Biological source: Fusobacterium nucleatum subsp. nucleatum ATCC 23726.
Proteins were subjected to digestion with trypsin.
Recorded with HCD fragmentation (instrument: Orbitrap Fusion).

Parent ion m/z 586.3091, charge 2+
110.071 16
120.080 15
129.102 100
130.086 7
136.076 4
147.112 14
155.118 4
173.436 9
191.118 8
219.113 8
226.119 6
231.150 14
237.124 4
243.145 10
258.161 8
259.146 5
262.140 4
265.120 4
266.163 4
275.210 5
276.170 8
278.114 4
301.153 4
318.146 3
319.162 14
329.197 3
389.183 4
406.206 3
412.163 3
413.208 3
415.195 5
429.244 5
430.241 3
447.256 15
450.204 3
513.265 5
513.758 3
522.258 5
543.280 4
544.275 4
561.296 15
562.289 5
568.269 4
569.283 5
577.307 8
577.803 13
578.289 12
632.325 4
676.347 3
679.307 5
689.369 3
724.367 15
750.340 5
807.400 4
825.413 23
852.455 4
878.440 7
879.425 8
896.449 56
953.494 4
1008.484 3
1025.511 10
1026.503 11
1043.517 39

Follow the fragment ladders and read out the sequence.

Precursor at m/z 586.3091 and 2+, hence neutral mass 1170.604 Da.

y series (read from the C-terminus; start 19.018, water plus a proton):
y1 147.112: +128.094 = K
y2 262.140: +115.028 = D
y3 319.162: +57.022 = G
y4 447.256: +128.094 = K
y5 561.296: +114.040 = N
y6 724.367: +163.071 = Y
y7 825.413: +101.046 = T
y8 896.449: +71.036 = A
y9 1043.517: +147.068 = F
MH+ - last y ion: 128.09 = K

The b ions, taken from the N-terminus, build up from a proton (1.007):
b2 276.170: +275.163 = a mass that would fit F + K
b? 1025.511: +749.341 = a stretch of undetermined residues
Interval from the last b ion to the full peptide (MH+ less H2O): 128.09 = K

The matched sequence, KFATYNKGDK, has a theoretical mass of 1170.603 Da.

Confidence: near certain
Annotated peaks: 129.102 (y(1)-H2O); 896.449 (y(8)); 1043.517 (y(9)); 825.413 (y(7)); 120.080 (Imm-F); 561.296 (y(5)); 447.256 (y(4)); 724.367 (y(6)); 319.162 (y(3)); 147.112 (y(1)); 577.803 (prec-NH3++); 1026.503 (y(9)-NH3); 243.145 (internal-NK); 1025.511 (b(9)); 276.170 (b(2)); 191.118 (internal-FA-CO); 258.161 (b(2)-H2O); 577.307 (prec-H2O++); 879.425 (y(8)-NH3); 219.113 (internal-FA); 878.440 (y(8)-H2O); 130.086 (y(1)-NH3); 429.244 (y(4)-H2O); 522.258 (y(9)++); 259.146 (b(2)-NH3); 513.265 (b(9)++); 415.195 (internal-NKGD); 544.275 (y(5)-NH3); 278.114 (internal-YN); 807.400 (y(7)-H2O); 543.280 (y(5)-H2O); 237.124 (internal-TY-CO); 265.120 (internal-TY); 136.076 (Imm-Y); 301.153 (y(3)-H2O); 262.140 (y(2)); 513.758 (y(9)-NH3++); 430.241 (b(4)-H2O); 413.208 (y(7)++); 406.206 (internal-YNK); 329.197 (b(3)-H2O); 1008.484 (b(9)-NH3)